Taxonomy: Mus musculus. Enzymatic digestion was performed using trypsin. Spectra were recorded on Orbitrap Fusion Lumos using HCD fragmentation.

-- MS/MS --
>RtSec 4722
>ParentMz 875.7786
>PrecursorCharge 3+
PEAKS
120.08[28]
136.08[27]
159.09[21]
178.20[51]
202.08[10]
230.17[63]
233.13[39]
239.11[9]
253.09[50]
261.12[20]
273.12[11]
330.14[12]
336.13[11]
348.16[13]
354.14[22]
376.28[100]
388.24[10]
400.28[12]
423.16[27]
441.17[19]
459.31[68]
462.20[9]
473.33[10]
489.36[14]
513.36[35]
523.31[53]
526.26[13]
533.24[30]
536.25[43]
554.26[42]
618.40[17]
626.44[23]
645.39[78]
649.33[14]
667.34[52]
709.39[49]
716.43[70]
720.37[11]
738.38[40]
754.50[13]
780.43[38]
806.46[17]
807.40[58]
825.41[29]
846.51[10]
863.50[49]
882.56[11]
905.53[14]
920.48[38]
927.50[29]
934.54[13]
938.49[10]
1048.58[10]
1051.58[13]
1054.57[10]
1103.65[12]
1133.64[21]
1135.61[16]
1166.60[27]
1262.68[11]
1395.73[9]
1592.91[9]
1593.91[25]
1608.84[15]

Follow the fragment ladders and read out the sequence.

The precursor is at m/z 875.7786, its charge is 3+, and its neutral mass is 2624.314 Da.

y series (read from the C-terminus; start 19.018, water plus a proton):
y1 376.28: +357.26 = K(+229.16)
y2 523.31: +147.03 = M(+15.99)
y3 709.39: +186.08 = W
y4 780.43: +71.04 = A
y5 927.50: +147.07 = F
What is left from the last y ion to MH+: 1697.82 = a stretch of undetermined residues

b series, read from the N-terminus, starting from a proton (1.007):
b2 253.09: +252.08 = a gap (could be D + H, in either order)
b3 354.14: +101.05 = T
b4 441.17: +87.03 = S
b5 554.26: +113.09 = L/I
b6 667.34: +113.08 = L/I
b7 738.38: +71.04 = A
b8 825.41: +87.03 = S
b9 938.49: +113.08 = L/I
b10 1051.58: +113.09 = L/I
b11 1166.60: +115.02 = D

From b 1166.60, y 927.50 and the neutral mass: 532.23 = a stretch of undetermined residues

Putting the steps together: [252.08]TSLLASLLD[532.23]FAWM[Oxidation]K[TMT6plex]. This is not a full sequence. Any L could be I.

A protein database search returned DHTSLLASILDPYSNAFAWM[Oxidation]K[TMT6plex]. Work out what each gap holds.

- DH: calculated 252.086, observed 252.08
- PYSNA: calculated 532.228, observed 532.23
The peptide's calculated mass is 2624.315 Da.

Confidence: near certain
Peak assignments:
376.28 → y1
645.39 → y3-CH4SO
716.43 → y4-CH4SO
459.31 → y2-CH4SO
230.17 → cleaved tag
807.40 → b8-H2O
523.31 → y2
667.34 → b6
253.09 → b2
863.50 → y5-CH4SO
709.39 → y3
536.25 → b5-H2O
554.26 → b5
738.38 → b7
233.13 → PY-CO internal
780.43 → y4
920.48 → b9-H2O
533.24 → PYSNA internal
825.41 → b8
927.50 → y5
120.08 → Imm-F
423.16 → b4-H2O
136.08 → Imm-Y
1166.60 → b11
354.14 → b3
159.09 → Imm-W
261.12 → PY internal
441.17 → b4
1135.61 → y8-CH4SO
649.33 → b6-H2O
348.16 → PYS internal
526.26 → a5
1051.58 → b10
934.54 → y6-CH4SO
330.14 → PYS-H2O internal
720.37 → b7-H2O
273.12 → SNA internal
336.13 → b3-H2O
202.08 → SN internal
1048.58 → y7-CH4SO
938.49 → b9
462.20 → PYSN internal
1395.73 → y10-CH4SO
239.11 → HT internal